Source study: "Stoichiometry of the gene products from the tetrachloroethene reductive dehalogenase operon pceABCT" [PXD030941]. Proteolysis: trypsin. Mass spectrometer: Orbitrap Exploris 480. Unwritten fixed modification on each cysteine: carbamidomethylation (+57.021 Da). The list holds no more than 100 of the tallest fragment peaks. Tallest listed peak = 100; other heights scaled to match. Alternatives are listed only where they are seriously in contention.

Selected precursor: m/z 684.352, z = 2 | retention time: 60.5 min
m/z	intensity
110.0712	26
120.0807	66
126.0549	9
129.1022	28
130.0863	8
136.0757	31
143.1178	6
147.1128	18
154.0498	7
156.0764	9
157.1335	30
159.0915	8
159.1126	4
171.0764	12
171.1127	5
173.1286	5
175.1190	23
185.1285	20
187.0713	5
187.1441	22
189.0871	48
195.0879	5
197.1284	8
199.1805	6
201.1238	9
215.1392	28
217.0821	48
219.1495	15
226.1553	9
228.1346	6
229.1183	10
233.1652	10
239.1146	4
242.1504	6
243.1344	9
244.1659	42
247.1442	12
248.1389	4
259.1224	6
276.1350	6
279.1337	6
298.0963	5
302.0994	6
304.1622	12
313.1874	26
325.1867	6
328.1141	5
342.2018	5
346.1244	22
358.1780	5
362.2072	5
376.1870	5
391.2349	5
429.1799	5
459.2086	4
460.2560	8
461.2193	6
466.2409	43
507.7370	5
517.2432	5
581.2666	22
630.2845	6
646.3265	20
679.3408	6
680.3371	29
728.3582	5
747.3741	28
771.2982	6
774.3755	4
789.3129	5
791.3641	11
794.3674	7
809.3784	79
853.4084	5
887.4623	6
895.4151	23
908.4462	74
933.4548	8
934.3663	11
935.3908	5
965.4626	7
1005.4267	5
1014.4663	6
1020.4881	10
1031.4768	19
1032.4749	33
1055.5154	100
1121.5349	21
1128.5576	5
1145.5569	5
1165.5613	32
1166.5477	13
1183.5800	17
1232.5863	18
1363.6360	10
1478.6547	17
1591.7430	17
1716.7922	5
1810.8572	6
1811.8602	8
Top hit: ALQFVEVDGYAR
Confidence in the match: 99%
Other candidates: -
Modifications: none | Calculated monoisotopic mass: 1366.6881 Da | Backbone bonds with an ion: 8 of 11
Matched peaks: 1055.5154 -> y9, 809.3784 -> y7, 908.4462 -> y8, 120.0807 -> imm. F, 466.2409 -> y4, 1165.5613 -> y10-H2O, 136.0757 -> imm. Y, 157.1335 -> a2, 680.3371 -> y6, 313.1874 -> b3, 175.1190 -> y1, 581.2666 -> y5, 185.1285 -> b2, 1183.5800 -> y10, 219.1495 -> internal-FV-CO, 1166.5477 -> y10-NH3, 247.1442 -> internal-FV, 791.3641 -> y7-H2O, 229.1183 -> internal-VE, 201.1238 -> internal-VE-CO, 460.2560 -> b4, 276.1350 -> internal-QF, 242.1504 -> internal-LQ, 358.1780 -> internal-FVE-H2O, 376.1870 -> internal-FVE, 248.1389 -> internal-QF-CO